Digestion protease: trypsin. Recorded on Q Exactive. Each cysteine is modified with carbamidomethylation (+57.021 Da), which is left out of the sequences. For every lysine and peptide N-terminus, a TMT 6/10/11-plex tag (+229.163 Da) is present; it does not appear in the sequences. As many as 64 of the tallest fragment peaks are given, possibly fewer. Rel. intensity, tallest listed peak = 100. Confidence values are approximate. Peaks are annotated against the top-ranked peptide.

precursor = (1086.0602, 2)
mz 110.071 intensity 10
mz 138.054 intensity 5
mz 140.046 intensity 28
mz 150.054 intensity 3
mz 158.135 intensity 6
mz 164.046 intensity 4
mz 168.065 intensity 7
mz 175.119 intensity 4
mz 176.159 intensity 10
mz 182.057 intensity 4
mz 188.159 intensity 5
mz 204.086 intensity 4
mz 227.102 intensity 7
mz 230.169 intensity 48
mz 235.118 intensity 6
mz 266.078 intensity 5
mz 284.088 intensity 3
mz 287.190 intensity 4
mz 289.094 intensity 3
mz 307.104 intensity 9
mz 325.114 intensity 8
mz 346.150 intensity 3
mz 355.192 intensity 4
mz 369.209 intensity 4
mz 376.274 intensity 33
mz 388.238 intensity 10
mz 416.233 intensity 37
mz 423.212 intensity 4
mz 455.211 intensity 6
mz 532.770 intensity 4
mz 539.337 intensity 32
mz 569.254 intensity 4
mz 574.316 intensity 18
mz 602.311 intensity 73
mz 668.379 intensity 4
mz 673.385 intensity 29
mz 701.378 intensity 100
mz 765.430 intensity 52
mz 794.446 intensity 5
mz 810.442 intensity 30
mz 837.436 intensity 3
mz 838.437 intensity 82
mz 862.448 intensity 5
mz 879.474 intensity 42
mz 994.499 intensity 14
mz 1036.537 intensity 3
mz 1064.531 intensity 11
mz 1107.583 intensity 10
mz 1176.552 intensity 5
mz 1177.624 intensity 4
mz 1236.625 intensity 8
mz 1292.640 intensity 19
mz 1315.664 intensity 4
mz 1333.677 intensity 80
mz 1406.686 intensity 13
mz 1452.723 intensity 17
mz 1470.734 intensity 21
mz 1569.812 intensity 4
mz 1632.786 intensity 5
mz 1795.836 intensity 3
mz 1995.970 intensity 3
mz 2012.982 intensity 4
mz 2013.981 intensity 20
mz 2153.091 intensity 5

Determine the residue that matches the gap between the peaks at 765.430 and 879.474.
The interval measures 114.044 and matches asparagine (N), residue mass 114.043.

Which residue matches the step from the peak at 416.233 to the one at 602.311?
A difference of 186.078 is observed; it matches tryptophan (W), residue mass 186.079.

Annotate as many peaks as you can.
y1 +K 376.274
y2 +Y 539.337
y3 +E 668.379
y4 +P 765.430
y5 +N 879.474
y6 +D 994.499
y7 +I 1107.583
y8 +E 1236.625
y9 +P 1333.677
y10 +H 1470.734
y11 +V 1569.812
b1 +G 287.190
b2 +E 416.233
b3 +W 602.311
b4 +V 701.378
b5 +H 838.437
b7 +PE 1064.531
b7++ 532.770
b8 +I 1177.624
b9 +D 1292.640
b10 +N 1406.686
b12 +PE 1632.786
b13 +Y 1795.836
y5-NH3 862.448
y9-H2O 1315.664
y10-H2O 1452.723
a2 388.238
a3 574.316
a4 673.385
a5 810.442
a7 1036.537
internal-PE 227.102
internal-HP 235.118
internal-WVH 423.212
internal-PEID 455.211
internal-PEIDN 569.254
Imm-H 110.071
whole tag 230.169

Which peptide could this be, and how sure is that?
GEWVHPEIDNPEYK (firm, 99%)

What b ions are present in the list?
b1, b2, b3, b4, b5, b7, b8, b9, b10, b12 and b13.

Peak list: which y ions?
y1, y2, y3, y4, y5, y6, y7, y8, y9, y10 and y11.

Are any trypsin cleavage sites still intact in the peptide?
It has none.